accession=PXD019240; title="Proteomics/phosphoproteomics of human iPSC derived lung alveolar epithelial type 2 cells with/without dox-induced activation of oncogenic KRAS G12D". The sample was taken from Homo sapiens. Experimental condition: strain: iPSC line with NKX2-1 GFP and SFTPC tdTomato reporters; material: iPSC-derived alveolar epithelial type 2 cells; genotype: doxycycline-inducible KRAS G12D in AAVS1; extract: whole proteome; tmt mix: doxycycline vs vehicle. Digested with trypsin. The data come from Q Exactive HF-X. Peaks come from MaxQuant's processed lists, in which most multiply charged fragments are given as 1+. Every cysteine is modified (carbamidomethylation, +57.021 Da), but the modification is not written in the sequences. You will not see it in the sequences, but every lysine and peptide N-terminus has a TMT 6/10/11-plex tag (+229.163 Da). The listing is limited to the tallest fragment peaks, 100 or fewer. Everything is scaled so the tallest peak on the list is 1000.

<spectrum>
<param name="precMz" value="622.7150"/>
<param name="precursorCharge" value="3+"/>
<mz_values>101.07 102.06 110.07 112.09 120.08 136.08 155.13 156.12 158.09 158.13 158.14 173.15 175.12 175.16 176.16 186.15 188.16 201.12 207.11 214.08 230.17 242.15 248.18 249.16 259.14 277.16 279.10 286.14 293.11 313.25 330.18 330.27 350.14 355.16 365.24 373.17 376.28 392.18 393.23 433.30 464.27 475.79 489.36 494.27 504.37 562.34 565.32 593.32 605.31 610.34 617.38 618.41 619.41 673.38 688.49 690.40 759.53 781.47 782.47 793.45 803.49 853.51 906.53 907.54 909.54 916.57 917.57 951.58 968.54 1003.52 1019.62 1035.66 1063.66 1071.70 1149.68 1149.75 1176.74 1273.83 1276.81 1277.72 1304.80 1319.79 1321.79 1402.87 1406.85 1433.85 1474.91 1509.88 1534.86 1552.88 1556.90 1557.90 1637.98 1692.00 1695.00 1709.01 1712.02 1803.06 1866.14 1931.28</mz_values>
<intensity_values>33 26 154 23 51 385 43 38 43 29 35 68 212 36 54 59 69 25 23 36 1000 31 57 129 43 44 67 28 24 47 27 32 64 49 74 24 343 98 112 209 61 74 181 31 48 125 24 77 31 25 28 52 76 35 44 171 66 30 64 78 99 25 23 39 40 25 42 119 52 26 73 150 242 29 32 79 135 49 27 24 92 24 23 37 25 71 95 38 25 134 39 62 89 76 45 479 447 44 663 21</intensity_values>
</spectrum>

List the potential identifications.
YAEKLIQEGK
Assignment confidence: 99%

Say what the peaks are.
101.07 (immonium Q), 102.06 (immonium E), 136.08 (immonium Y), 230.17 (whole tag), 365.24 (a1), 376.28 (y1), 393.23 (b1), 433.30 (y2), 464.27 (b2), 475.79 (b4^2), 562.34 (y3), 565.32 (a3), 593.32 (b3), 673.38 (y4-17), 690.40 (y4), 803.49 (y5), 916.57 (y6), 1035.66 (a5), 1063.66 (b5), 1176.74 (b6), 1273.83 (y7), 1276.81 (a7), 1304.80 (b7), 1402.87 (y8), 1433.85 (b8), 1866.14 (precursor)

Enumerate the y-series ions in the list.
y1, y2, y3, y4, y5, y6, y7 and y8.